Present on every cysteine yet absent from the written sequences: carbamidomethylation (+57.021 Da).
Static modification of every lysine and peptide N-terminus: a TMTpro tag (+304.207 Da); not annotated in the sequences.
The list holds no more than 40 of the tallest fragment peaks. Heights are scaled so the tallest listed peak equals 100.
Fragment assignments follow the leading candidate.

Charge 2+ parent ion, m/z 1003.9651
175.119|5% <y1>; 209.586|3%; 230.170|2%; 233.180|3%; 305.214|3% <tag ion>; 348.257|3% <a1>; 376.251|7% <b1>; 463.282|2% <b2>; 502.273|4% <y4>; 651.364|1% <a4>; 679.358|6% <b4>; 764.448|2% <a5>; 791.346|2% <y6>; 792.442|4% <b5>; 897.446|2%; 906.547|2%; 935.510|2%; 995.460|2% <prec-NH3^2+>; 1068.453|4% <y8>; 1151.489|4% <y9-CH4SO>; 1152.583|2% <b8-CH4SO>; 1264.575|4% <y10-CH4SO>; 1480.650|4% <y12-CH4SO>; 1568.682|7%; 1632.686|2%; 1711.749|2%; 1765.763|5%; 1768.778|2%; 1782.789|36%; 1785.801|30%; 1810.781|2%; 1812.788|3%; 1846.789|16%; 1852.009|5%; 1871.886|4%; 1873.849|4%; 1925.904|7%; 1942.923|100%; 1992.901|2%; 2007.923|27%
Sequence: ASSELM(+15.99)NYCEQQAR
Estimated confidence: highly likely, 90%
Modifications: oxidation on M6; Molecular formula: C75[13C]7H132N22[15N]2O30S2; Matched intensity: 18%; Bonds covered: 8 of 13; Precursor neutral mass: 2005.916 Da

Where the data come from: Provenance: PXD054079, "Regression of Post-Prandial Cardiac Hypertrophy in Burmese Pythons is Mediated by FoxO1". The origin of the sample is Python bivittatus. Digestion enzyme: trypsin. Instrument = Q Exactive HF-X. Multiply charged fragments may be listed at their singly charged m/z, since the data were charge-deconvoluted.